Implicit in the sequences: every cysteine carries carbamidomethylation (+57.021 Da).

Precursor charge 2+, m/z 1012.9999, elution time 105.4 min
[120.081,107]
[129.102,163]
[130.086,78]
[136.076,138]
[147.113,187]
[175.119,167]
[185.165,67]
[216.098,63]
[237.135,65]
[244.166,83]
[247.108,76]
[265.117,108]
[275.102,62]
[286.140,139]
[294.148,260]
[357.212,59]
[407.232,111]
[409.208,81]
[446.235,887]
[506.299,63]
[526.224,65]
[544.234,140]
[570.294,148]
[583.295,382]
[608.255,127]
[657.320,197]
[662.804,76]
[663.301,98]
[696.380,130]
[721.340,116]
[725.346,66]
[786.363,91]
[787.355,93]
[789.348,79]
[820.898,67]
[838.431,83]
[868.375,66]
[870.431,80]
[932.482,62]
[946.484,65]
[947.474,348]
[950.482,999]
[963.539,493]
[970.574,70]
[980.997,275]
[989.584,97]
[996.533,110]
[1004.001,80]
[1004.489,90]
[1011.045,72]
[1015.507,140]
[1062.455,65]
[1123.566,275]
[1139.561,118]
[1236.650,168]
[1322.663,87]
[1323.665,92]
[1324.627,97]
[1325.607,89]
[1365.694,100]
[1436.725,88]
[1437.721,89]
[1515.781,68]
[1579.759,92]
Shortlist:
  LGDVGM[+15.9949]AELCPGLLHPSSR: 99%
Monoisotopic mass: 2023.9819 Da; Intensity explained: 41%; Backbone bonds with an ion: 11 of 18; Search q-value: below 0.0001
Interpreted peaks:
[120.081,107] = none
[129.102,163] = none
[130.086,78] = none
[136.076,138] = none
[147.113,187] = none
[175.119,167] = y1
[185.165,67] = none
[216.098,63] = none
[237.135,65] = none
[244.166,83] = none
[247.108,76] = none
[265.117,108] = none
[275.102,62] = none
[286.140,139] = b3
[294.148,260] = none
[357.212,59] = none
[407.232,111] = none
[409.208,81] = none
[446.235,887] = y4
[506.299,63] = none
[526.224,65] = none
[544.234,140] = none
[570.294,148] = none
[583.295,382] = y5
[608.255,127] = none
[657.320,197] = none
[662.804,76] = none
[663.301,98] = none
[696.380,130] = y6
[721.340,116] = none
[725.346,66] = b8-CH4SO
[786.363,91] = none
[787.355,93] = none
[789.348,79] = b8
[820.898,67] = y15(2+)
[838.431,83] = y16-CH4SO(2+)
[868.375,66] = none
[870.431,80] = y16(2+)
[932.482,62] = none
[946.484,65] = none
[947.474,348] = none
[950.482,999] = none
[963.539,493] = y9
[970.574,70] = none
[980.997,275] = precursor-CH4SO(2+)
[989.584,97] = none
[996.533,110] = none
[1004.001,80] = precursor-H2O(2+)
[1004.489,90] = precursor-NH3(2+)
[1011.045,72] = none
[1015.507,140] = none
[1062.455,65] = b10
[1123.566,275] = y10
[1139.561,118] = none
[1236.650,168] = y11
[1322.663,87] = none
[1323.665,92] = none
[1324.627,97] = none
[1325.607,89] = none
[1365.694,100] = y12
[1436.725,88] = y13
[1437.721,89] = y13+i
[1515.781,68] = none
[1579.759,92] = b15

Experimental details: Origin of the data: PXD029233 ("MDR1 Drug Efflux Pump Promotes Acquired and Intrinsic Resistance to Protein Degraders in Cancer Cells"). This one is from Homo sapiens. Recorded for this sample: strain: SUM159; material: cancer cells; resistance: MZ1-resistant; extract: total proteome. The peptides come from proteins digested with trypsin. Method used for fragmentation: HCD.